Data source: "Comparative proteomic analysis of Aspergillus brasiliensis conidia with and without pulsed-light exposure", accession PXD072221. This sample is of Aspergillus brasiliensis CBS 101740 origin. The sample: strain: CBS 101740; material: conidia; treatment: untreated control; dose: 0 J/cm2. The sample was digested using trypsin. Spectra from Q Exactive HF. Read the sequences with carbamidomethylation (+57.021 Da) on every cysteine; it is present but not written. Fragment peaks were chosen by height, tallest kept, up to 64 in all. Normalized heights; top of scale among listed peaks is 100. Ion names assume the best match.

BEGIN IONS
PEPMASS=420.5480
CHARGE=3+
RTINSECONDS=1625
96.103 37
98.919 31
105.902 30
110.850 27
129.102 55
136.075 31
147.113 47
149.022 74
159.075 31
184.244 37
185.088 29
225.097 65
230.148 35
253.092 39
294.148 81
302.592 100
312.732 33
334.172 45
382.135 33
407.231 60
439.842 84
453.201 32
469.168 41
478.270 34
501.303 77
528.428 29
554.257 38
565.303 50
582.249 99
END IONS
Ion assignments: 582.249 b5; 294.148 y2; 501.303 y5-CH4SO; 407.231 y3; 129.102 y1-H2O; 565.303 y5; 147.113 y1; 469.168 internal SHDE; 554.257 a5; 230.148 y2-CH4SO; 478.270 y4; 382.135 internal HDE; 453.201 b4
Matches:
- ISHDELSALM[Oxidation]K [99%]
Modified residues: oxidation on M10; Elemental formula: C53H90N14O19S; Calculated monoisotopic mass: 1258.6227 Da; Error: -0.4 ppm; Explained intensity: 49%; Bond coverage: 7 of 10; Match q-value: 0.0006; Taxon: Aspergillus brasiliensis; Neutral mass: 1258.622 Da; Residues the ladder does not order: I1-D4